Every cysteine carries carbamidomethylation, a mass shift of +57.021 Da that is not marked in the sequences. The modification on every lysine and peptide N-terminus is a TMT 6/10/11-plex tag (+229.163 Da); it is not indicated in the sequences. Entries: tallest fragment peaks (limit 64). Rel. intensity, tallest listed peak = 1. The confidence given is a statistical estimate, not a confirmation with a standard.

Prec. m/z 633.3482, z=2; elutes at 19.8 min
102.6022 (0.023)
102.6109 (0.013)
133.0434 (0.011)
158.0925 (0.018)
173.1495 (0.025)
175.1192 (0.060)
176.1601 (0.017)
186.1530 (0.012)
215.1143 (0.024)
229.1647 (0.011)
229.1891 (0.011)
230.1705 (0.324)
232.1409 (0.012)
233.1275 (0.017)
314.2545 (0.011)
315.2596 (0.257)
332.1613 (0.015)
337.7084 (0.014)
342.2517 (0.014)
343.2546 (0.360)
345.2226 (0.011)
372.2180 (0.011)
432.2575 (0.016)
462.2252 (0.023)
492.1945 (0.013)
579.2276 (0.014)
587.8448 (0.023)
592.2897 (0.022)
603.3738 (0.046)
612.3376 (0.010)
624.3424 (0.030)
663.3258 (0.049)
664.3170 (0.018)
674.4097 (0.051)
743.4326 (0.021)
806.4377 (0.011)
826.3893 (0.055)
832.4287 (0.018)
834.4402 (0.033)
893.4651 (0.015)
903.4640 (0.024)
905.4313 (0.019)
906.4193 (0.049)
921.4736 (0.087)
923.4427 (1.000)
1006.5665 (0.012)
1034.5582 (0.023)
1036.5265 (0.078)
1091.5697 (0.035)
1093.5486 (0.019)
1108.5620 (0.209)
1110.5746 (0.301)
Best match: LPYACSIGR - near certain, 99%
PTMs: only the fixed ones | Elemental formula: C53[13C]4H93N14[15N]O15S | Calculated mass: 1264.6801 Da | Bond coverage: 8 of 8 | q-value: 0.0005 | From protein: Ion transport domain-containing protein (CHLRE_10g434600v5, A0A2K3DA34) | Location: 1350-1358 | Protein's organism: Chlamydomonas reinhardtii | Neutral mass: 1264.682 Da | Residues the ladder does not order: none
Ion assignments:
* 133.0434 = immonium C(cam)
* 158.0925 = y(1)-NH3
* 175.1192 = y(1)
* 215.1143 = y(2)-NH3
* 230.1705 = intact tag
* 232.1409 = y(2)
* 315.2596 = a(1)
* 332.1613 = PYA internal
* 343.2546 = b(1)
* 345.2226 = y(3)
* 432.2575 = y(4)
* 462.2252 = y(8)(2+)
* 492.1945 = PYAC internal
* 579.2276 = PYACS internal
* 592.2897 = y(5)
* 603.3738 = b(3)
* 624.3424 = p-H2O(2+)
* 663.3258 = y(6)
* 674.4097 = b(4)
* 826.3893 = y(7)
* 834.4402 = b(5)
* 903.4640 = b(6)-H2O
* 905.4313 = y(8)-H2O
* 906.4193 = y(8)-NH3
* 921.4736 = b(6)
* 923.4427 = y(8)
* 1006.5665 = a(7)
* 1034.5582 = b(7)
* 1091.5697 = b(8)

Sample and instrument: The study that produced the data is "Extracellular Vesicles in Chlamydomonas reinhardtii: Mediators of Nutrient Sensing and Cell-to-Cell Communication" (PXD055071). Organism: Chlamydomonas reinhardtii. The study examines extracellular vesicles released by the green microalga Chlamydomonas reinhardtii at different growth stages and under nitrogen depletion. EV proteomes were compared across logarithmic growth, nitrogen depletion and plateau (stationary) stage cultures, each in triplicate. The sample: material: extracellular vesicles from culture medium. Enzyme: trypsin. Instrument: Orbitrap Fusion (fragmentation by HCD).